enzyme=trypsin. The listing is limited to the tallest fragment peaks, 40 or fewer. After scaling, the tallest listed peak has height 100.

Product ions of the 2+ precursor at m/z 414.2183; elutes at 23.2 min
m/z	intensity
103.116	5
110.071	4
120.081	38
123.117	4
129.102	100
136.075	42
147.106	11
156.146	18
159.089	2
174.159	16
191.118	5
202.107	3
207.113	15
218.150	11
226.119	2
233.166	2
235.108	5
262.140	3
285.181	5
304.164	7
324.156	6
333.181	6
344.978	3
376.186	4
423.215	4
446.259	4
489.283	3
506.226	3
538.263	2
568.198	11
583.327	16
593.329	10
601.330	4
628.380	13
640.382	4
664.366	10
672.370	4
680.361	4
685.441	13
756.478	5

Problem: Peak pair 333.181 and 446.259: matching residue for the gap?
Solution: Spacing 113.078 -> leucine or isoleucine (L/I), residue mass 113.084.

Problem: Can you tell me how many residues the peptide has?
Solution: Its length is 7 residues.

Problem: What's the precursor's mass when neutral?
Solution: 826.422 Da, obtained as 2 × (m/z − 1.00728).

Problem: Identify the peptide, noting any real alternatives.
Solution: YAFLDAK
Assignment confidence: high

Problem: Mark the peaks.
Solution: [(120.08, "immonium F"), (129.10, "y1-H2O"), (136.08, "immonium Y"), (207.11, "a2"), (218.15, "y2"), (235.11, "b2"), (333.18, "y3"), (376.19, "FLD internal"), (446.26, "y4"), (593.33, "y5"), (664.37, "y6")]

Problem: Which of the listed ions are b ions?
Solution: b2.

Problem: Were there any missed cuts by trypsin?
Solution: None were missed.

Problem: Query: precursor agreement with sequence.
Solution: The calculated m/z equals 414.2185; accordingly, the error equals -0.6 ppm.

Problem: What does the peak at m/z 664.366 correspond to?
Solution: m/z 664.366 corresponds to y6, i.e. the last 6 residues (AFLDAK), charge 1+.